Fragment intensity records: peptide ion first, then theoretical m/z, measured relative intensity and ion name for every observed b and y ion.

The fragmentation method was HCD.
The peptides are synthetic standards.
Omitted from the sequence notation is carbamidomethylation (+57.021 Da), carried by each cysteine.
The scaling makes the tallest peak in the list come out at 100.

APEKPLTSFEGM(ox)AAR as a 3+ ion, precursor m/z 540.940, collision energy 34
mz: 169.10, i: 15, annotation: b2
mz: 175.12, i: 16, annotation: y1
mz: 232.62, i: 3, annotation: y4^2+
mz: 246.16, i: 11, annotation: y2
mz: 261.13, i: 4, annotation: y5^2+
mz: 298.14, i: 9, annotation: b3
mz: 317.19, i: 25, annotation: y3
mz: 369.21, i: 2, annotation: b7^2+
mz: 399.18, i: 5, annotation: y7^2+
mz: 412.73, i: 2, annotation: b8^2+
mz: 426.23, i: 8, annotation: b4
mz: 464.23, i: 10, annotation: y4
mz: 521.25, i: 100, annotation: y5
mz: 579.30, i: 2, annotation: b11^2+
mz: 598.29, i: 6, annotation: y11^2+
mz: 636.37, i: 9, annotation: b6
mz: 650.29, i: 72, annotation: y6
mz: 662.34, i: 7, annotation: y12^2+
mz: 726.86, i: 2, annotation: y13^2+
mz: 737.42, i: 8, annotation: b7
mz: 775.39, i: 3, annotation: y14^2+
mz: 797.36, i: 19, annotation: y7
mz: 824.45, i: 18, annotation: b8
mz: 884.39, i: 14, annotation: y8
mz: 971.52, i: 5, annotation: b9
mz: 985.44, i: 7, annotation: y9
mz: 1098.52, i: 2, annotation: y10
mz: 1157.58, i: 1, annotation: b11
mz: 1195.58, i: 10, annotation: y11

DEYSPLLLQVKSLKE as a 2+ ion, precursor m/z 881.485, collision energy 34
mz: 148.06, i: 4, annotation: y1
mz: 245.08, i: 100, annotation: b2
mz: 276.16, i: 32, annotation: y2
mz: 389.24, i: 4, annotation: y3
mz: 408.14, i: 46, annotation: b3
mz: 476.27, i: 14, annotation: y4
mz: 495.17, i: 22, annotation: b4
mz: 529.33, i: 3, annotation: y9^2+
mz: 585.88, i: 2, annotation: y10^2+
mz: 592.22, i: 7, annotation: b5
mz: 604.37, i: 24, annotation: y5
mz: 634.40, i: 34, annotation: y11^2+
mz: 677.92, i: 13, annotation: y12^2+
mz: 703.43, i: 15, annotation: y6
mz: 705.31, i: 6, annotation: b6
mz: 759.45, i: 5, annotation: y13^2+
mz: 818.39, i: 6, annotation: b7
mz: 823.97, i: 1, annotation: y14^2+
mz: 831.49, i: 19, annotation: y7
mz: 931.48, i: 3, annotation: b8
mz: 944.58, i: 28, annotation: y8
mz: 1057.66, i: 16, annotation: y9
mz: 1158.60, i: 1, annotation: b10
mz: 1170.75, i: 5, annotation: y10
mz: 1267.80, i: 31, annotation: y11
mz: 1354.83, i: 7, annotation: y12

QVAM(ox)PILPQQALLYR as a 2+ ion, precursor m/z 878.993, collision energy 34
mz: 175.12, i: 7, annotation: y1
mz: 228.13, i: 14, annotation: b2
mz: 299.17, i: 22, annotation: b3
mz: 338.18, i: 5, annotation: y2
mz: 446.21, i: 10, annotation: b4
mz: 451.27, i: 5, annotation: y3
mz: 494.78, i: 5, annotation: y8^2+
mz: 551.32, i: 3, annotation: y9^2+
mz: 564.35, i: 4, annotation: y4
mz: 635.39, i: 4, annotation: y5
mz: 656.39, i: 4, annotation: y11^2+
mz: 763.45, i: 3, annotation: y6
mz: 891.50, i: 2, annotation: y7
mz: 988.56, i: 91, annotation: y8
mz: 1101.64, i: 30, annotation: y9
mz: 1214.73, i: 7, annotation: y10
mz: 1311.78, i: 100, annotation: y11
mz: 1458.81, i: 3, annotation: y12
mz: 1529.85, i: 4, annotation: y13

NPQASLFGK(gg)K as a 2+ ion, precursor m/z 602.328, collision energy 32
mz: 147.11, i: 8, annotation: y1
mz: 212.10, i: 8, annotation: b2
mz: 340.16, i: 23, annotation: b3
mz: 389.25, i: 7, annotation: y2
mz: 411.20, i: 12, annotation: b4
mz: 446.27, i: 27, annotation: y3
mz: 496.78, i: 4, annotation: y8^2+
mz: 498.23, i: 4, annotation: b5
mz: 545.31, i: 100, annotation: y9^2+
mz: 593.34, i: 50, annotation: y4
mz: 706.42, i: 22, annotation: y5
mz: 758.38, i: 2, annotation: b7
mz: 793.46, i: 66, annotation: y6
mz: 815.40, i: 1, annotation: b8
mz: 864.49, i: 78, annotation: y7
mz: 992.55, i: 23, annotation: y8
mz: 1089.61, i: 5, annotation: y9

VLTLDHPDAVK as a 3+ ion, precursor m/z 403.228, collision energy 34
mz: 147.11, i: 62, annotation: y1
mz: 159.11, i: 1, annotation: y3^2+
mz: 213.16, i: 24, annotation: b2
mz: 246.18, i: 14, annotation: y2
mz: 265.15, i: 6, annotation: y5^2+
mz: 314.21, i: 2, annotation: b3
mz: 317.22, i: 27, annotation: y3
mz: 333.68, i: 23, annotation: y6^2+
mz: 391.20, i: 17, annotation: y7^2+
mz: 432.25, i: 15, annotation: y4
mz: 447.74, i: 14, annotation: y8^2+
mz: 498.26, i: 21, annotation: y9^2+
mz: 529.30, i: 100, annotation: y5
mz: 554.80, i: 2, annotation: y10^2+
mz: 666.36, i: 23, annotation: y6
mz: 781.38, i: 28, annotation: y7
mz: 894.47, i: 8, annotation: y8
mz: 962.49, i: 2, annotation: b9
mz: 995.52, i: 3, annotation: y9

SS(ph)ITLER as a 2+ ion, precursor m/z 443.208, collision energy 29
mz: 175.12, i: 10, annotation: y1
mz: 255.04, i: 3, annotation: b2
mz: 259.65, i: 2, annotation: y4^2+
mz: 304.16, i: 7, annotation: y2
mz: 417.25, i: 23, annotation: y3
mz: 518.29, i: 100, annotation: y4
mz: 631.38, i: 10, annotation: y5

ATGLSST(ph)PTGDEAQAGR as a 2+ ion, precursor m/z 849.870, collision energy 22
mz: 175.12, i: 4, annotation: y1
mz: 232.14, i: 15, annotation: y2
mz: 303.18, i: 18, annotation: y3
mz: 343.20, i: 19, annotation: b4
mz: 430.23, i: 19, annotation: b5
mz: 431.24, i: 12, annotation: y4
mz: 502.27, i: 10, annotation: y5
mz: 517.26, i: 5, annotation: b6
mz: 631.32, i: 12, annotation: y6
mz: 678.78, i: 25, annotation: y13^2+
mz: 698.28, i: 17, annotation: b7
mz: 735.32, i: 8, annotation: y14^2+
mz: 746.34, i: 5, annotation: y7
mz: 763.83, i: 24, annotation: y15^2+
mz: 803.36, i: 15, annotation: y8
mz: 814.35, i: 3, annotation: y16^2+
mz: 904.41, i: 6, annotation: y9
mz: 1001.46, i: 100, annotation: y10
mz: 1068.42, i: 7, annotation: b11
mz: 1182.48, i: 13, annotation: y11
mz: 1197.47, i: 4, annotation: b12
mz: 1268.50, i: 5, annotation: b13
mz: 1269.51, i: 21, annotation: y12
mz: 1356.54, i: 23, annotation: y13
mz: 1396.56, i: 4, annotation: b14
mz: 1467.60, i: 4, annotation: b15

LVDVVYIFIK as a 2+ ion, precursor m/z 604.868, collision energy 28
mz: 147.11, i: 9, annotation: y1
mz: 213.16, i: 35, annotation: b2
mz: 328.19, i: 27, annotation: b3
mz: 407.27, i: 17, annotation: y3
mz: 427.26, i: 10, annotation: b4
mz: 520.35, i: 8, annotation: y4
mz: 683.41, i: 27, annotation: y5
mz: 782.48, i: 33, annotation: y6
mz: 881.55, i: 15, annotation: y7
mz: 996.58, i: 100, annotation: y8
mz: 1095.64, i: 12, annotation: y9

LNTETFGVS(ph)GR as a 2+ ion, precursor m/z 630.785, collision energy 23
mz: 228.13, i: 100, annotation: b2
mz: 232.14, i: 15, annotation: y2
mz: 329.18, i: 31, annotation: b3
mz: 399.14, i: 44, annotation: y3
mz: 458.22, i: 25, annotation: b4
mz: 517.22, i: 12, annotation: y9^2+
mz: 555.23, i: 69, annotation: y5
mz: 559.27, i: 17, annotation: b5
mz: 702.30, i: 63, annotation: y6
mz: 803.34, i: 82, annotation: y7
mz: 932.39, i: 37, annotation: y8
mz: 1033.44, i: 87, annotation: y9
mz: 1147.48, i: 10, annotation: y10

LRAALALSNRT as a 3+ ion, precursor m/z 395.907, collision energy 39
mz: 120.07, i: 3, annotation: y1
mz: 270.19, i: 13, annotation: b2
mz: 276.17, i: 5, annotation: y2
mz: 341.23, i: 17, annotation: b3
mz: 390.21, i: 21, annotation: y3
mz: 412.27, i: 51, annotation: b4
mz: 477.24, i: 100, annotation: y4
mz: 525.35, i: 58, annotation: b5
mz: 590.33, i: 25, annotation: y5
mz: 596.39, i: 47, annotation: b6
mz: 661.36, i: 9, annotation: y6
mz: 709.47, i: 2, annotation: b7

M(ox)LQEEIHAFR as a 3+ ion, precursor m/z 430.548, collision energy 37
mz: 175.12, i: 34, annotation: y1
mz: 261.13, i: 3, annotation: b2
mz: 265.65, i: 59, annotation: y4^2+
mz: 322.19, i: 39, annotation: y2
mz: 389.19, i: 3, annotation: b3
mz: 393.22, i: 100, annotation: y3
mz: 451.23, i: 3, annotation: y7^2+
mz: 530.28, i: 73, annotation: y4
mz: 643.37, i: 23, annotation: y5
mz: 772.41, i: 19, annotation: y6
mz: 901.45, i: 12, annotation: y7